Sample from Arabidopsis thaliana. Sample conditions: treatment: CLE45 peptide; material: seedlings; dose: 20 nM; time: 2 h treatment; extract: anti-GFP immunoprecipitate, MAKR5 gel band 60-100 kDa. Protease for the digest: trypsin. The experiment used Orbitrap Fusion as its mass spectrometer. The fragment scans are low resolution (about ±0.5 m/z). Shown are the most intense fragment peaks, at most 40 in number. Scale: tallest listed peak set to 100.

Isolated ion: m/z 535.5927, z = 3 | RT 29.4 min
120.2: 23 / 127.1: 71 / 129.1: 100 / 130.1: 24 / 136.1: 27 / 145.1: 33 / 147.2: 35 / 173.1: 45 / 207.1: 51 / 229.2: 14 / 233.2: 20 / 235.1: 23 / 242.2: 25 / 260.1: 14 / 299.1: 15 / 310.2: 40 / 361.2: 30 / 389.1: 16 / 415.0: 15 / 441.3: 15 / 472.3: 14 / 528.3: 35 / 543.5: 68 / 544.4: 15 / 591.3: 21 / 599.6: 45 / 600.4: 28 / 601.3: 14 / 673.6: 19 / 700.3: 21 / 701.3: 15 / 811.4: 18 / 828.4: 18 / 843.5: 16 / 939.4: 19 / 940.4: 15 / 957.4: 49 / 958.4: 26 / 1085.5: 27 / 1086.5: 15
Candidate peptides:
#1 GDSFIKEQTASMYK (0.99)
Mods: none | Precursor error: +0.7 ppm | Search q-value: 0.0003 | Species: Arabidopsis thaliana | Measured neutral mass: 1603.756 Da | Order not fixed by the main ion series: G1-D2, T9-A10
Assigned peaks: {"129.1": "y1-H2O", "543.5": "y9++", "957.4": "y8", "173.1": "b2", "599.6": "y10++", "310.2": "y2", "528.3": "y4", "147.2": "y1", "145.1": "a2", "1085.5": "y9", "136.1": "imm. Y", "958.4": "y8 M+1", "120.2": "imm. F", "700.3": "y6", "673.6": "y11++", "939.4": "y8-H2O", "828.4": "y7", "811.4": "y7-NH3", "389.1": "b4-H2O or b7++", "1086.5": "y9 M+1", "441.3": "y3", "415.0": "y7++", "260.1": "b3"}